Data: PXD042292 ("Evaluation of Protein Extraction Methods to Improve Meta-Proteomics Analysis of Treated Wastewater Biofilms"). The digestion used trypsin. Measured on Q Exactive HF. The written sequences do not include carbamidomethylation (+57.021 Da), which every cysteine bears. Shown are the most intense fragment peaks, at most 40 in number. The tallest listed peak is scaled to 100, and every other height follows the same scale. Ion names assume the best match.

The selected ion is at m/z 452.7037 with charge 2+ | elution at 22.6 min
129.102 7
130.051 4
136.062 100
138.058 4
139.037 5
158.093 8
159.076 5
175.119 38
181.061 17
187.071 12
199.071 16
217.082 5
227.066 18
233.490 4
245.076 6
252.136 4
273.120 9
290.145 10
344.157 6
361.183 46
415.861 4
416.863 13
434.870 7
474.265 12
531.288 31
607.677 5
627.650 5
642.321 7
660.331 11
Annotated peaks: 175.119 (y_1+ +R), 290.145 (y_2+ +D), 361.183 (y_3+ +A), 474.265 (y_4+ +L), 531.288 (y_5+ +G), 660.331 (y_6+ +E), 245.076 (b_2+ +ED), 158.093 (y_1-NH3+), 273.120 (y_2-NH3+), 344.157 (y_3-NH3+), 642.321 (y_6-H2O+), 227.066 (b_2-H2O+), 217.082 (a_2+), 159.076 (internal-EG-CO), 187.071 (internal-EG)
Putative peptide: EDEGLADR (confidence 0.99)
Modifications: none
Molecular formula: C35H57N11O17
Precursor error: -0.6 ppm
Bond coverage: 6 of 7
Organism: Escherichia coli
Observed mass: 903.393 Da